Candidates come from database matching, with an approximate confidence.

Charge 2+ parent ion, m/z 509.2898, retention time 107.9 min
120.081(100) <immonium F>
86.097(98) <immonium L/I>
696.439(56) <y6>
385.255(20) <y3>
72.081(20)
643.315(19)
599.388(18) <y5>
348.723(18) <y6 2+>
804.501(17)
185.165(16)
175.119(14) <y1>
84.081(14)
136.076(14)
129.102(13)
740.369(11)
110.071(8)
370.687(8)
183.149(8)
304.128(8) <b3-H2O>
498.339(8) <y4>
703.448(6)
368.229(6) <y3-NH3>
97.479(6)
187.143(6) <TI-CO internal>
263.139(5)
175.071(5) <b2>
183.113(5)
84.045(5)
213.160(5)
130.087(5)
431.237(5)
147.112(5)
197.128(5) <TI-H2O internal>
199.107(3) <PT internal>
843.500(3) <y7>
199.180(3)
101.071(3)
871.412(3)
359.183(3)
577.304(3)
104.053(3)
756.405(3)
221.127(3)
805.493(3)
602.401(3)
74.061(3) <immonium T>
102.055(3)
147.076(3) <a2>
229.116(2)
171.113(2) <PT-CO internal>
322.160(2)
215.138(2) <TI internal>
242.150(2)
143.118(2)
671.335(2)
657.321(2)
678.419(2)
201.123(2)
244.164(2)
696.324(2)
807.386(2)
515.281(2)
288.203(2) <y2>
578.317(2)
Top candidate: SSFPTIPLR
Match confidence: 99%
Chemical formula: C47H76N12O13
Calculated monoisotopic mass: 1016.5655 Da
Share of listed intensity explained: 60%
Taxon: Saccharomyces cerevisiae

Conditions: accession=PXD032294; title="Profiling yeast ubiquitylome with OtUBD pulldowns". The analysed material came from Saccharomyces cerevisiae. Experimental condition: material: whole cell lysate, affinity pulldown eluate; medium: YPD; time: mid-exponential phase. enzyme=trypsin. These spectra were measured on Q Exactive.